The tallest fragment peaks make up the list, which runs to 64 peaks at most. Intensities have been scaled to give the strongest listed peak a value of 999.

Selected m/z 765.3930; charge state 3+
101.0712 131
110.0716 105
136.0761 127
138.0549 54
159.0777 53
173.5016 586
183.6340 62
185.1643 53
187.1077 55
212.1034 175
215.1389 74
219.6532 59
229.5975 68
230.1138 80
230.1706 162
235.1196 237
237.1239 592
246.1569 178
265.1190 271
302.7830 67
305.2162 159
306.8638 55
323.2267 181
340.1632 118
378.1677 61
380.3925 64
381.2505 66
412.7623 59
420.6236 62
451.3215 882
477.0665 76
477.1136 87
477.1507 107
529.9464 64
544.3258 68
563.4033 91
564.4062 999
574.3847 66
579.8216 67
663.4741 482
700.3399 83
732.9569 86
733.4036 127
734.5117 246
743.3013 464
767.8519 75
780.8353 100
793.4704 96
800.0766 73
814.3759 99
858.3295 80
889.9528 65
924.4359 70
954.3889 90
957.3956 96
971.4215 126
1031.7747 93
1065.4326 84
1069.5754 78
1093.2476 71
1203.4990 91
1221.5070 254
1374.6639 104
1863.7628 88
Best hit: TYVDPHTYEDPNQAVLK(tmtpro) (90%)
Modifications: a TMTpro tag on K17
Error: +0.9 ppm
Protein's organism: Mus musculus
Annotated peaks:
101.0712 131 imm(Q)
110.0716 105 imm(H)
136.0761 127 imm(Y)
138.0549 54 ?
159.0777 53 ?
173.5016 586 ?
183.6340 62 ?
185.1643 53 ?
187.1077 55 ?
212.1034 175 PN internal
215.1389 74 ?
219.6532 59 ?
229.5975 68 ?
230.1138 80 ?
230.1706 162 ?
235.1196 237 PH internal
237.1239 592 a2
246.1569 178 ?
265.1190 271 b2
302.7830 67 ?
305.2162 159 whole tag
306.8638 55 ?
323.2267 181 ?
340.1632 118 PNQ internal
378.1677 61 YVD internal
380.3925 64 ?
381.2505 66 ?
412.7623 59 ?
420.6236 62 ?
451.3215 882 y1
477.0665 76 ?
477.1136 87 ?
477.1507 107 ?
529.9464 64 ?
544.3258 68 ?
563.4033 91 ?
564.4062 999 y2
574.3847 66 ?
579.8216 67 ?
663.4741 482 y3
700.3399 83 ?
732.9569 86 ?
733.4036 127 ?
734.5117 246 y4
743.3013 464 PHTYED internal
767.8519 75 ?
780.8353 100 b13²⁺
793.4704 96 ?
800.0766 73 ?
814.3759 99 b7
858.3295 80 ?
889.9528 65 ?
924.4359 70 ?
954.3889 90 ?
957.3956 96 ?
971.4215 126 ?
1031.7747 93 ?
1065.4326 84 ?
1069.5754 78 ?
1093.2476 71 ?
1203.4990 91 b10-H2O
1221.5070 254 b10
1374.6639 104 ?
1863.7628 88 ?

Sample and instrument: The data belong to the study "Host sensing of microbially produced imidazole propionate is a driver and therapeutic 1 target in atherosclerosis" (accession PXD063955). Biological source: Mus musculus. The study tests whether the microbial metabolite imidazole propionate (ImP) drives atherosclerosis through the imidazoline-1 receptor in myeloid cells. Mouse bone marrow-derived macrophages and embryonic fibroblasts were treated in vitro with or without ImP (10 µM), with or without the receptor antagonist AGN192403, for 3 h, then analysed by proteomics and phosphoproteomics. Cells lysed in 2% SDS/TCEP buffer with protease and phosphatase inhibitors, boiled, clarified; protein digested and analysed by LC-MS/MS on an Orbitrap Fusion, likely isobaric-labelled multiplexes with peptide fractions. The digesting enzyme was trypsin. MS instrument: Orbitrap Fusion | fragmentation: HCD.